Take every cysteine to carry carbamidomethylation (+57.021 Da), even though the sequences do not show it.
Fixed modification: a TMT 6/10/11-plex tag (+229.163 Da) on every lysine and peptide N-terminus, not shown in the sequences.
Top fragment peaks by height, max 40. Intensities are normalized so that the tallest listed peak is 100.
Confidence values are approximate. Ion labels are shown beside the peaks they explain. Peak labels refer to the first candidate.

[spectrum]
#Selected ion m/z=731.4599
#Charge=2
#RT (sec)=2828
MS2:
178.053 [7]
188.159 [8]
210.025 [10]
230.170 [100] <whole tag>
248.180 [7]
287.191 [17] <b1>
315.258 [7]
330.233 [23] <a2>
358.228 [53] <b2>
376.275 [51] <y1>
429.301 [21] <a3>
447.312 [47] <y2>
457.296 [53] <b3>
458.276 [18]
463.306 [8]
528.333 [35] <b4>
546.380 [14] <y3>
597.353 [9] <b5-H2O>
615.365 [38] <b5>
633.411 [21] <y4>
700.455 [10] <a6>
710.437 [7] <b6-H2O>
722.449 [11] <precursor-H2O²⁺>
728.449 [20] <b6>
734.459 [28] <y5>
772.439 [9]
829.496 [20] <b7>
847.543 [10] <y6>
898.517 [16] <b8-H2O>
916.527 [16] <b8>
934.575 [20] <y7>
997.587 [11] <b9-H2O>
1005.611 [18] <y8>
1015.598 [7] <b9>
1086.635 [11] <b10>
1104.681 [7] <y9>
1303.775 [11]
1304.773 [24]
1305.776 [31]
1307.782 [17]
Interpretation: GAVASLTSVAK
Estimated confidence: strong
Formula: C59[13C]8H118N14[15N]2O19; Monoisotopic mass: 1460.8968 Da; Intensity explained: 81%; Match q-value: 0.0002; Stretches of unproven order: none

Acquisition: The proteins underwent trypsin digestion.